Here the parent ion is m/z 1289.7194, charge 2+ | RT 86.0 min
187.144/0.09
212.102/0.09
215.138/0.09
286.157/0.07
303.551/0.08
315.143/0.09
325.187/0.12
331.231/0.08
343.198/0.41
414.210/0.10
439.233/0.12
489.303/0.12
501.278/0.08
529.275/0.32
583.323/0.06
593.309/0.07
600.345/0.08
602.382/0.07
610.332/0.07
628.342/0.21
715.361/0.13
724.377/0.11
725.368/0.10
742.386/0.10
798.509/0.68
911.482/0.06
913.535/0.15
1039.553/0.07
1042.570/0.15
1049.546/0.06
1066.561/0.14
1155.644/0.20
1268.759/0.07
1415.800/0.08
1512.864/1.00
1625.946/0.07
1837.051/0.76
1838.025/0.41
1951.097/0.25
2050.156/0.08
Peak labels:
* 331.231 = y3 +IAK
* 489.303 = y5 +SA
* 602.382 = y6 +L
* 798.509 = y8 +PV
* 913.535 = y9 +D
* 1042.570 = y10 +E
* 1155.644 = y11 +L
* 1268.759 = y12 +L
* 1415.800 = y13 +F
* 1512.864 = y14 +P
* 1625.946 = y15 +L
* 1837.051 = y17 +PN
* 1951.097 = y18 +N
* 2050.156 = y19 +V
* 215.138 = b2 +TL
* 343.198 = b3 +Q
* 529.275 = b4 +W
* 628.342 = b5 +V
* 742.386 = b6 +N
* 1066.561 = b9 +PNL
* 325.187 = b3-H2O
* 610.332 = b5-H2O
* 724.377 = b6-H2O
* 725.368 = b6-NH3
* 1049.546 = b9-NH3
* 187.144 = a2
* 501.278 = a4
* 600.345 = a5
* 212.102 = int(NP)
* 286.157 = int(WV)
* 315.143 = int(QW)
* 414.210 = int(QWV)
* 715.361 = int(PFLLED)
Peptide call: TLQWVNPNLPFLLEDPVLSAIAK [0.99]
Modified residues: none | Chemical formula: C122H192N28O33 | Backbone bonds with an ion: 16 of 22 | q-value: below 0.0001 | Protein: Aldo-keto reductase family 1 member C3-like (LOC527068, Q3ZCA6) | Protein's organism: Bos taurus | Order taken from the database: T1-L2, P7-N8, P16-V17, S19-A20, I21-K23

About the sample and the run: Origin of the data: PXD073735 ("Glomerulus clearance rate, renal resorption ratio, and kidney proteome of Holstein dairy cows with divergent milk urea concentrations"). This sample is of Bos taurus origin. Protein digestion was performed with trypsin. Instrument of acquisition: Q Exactive HF.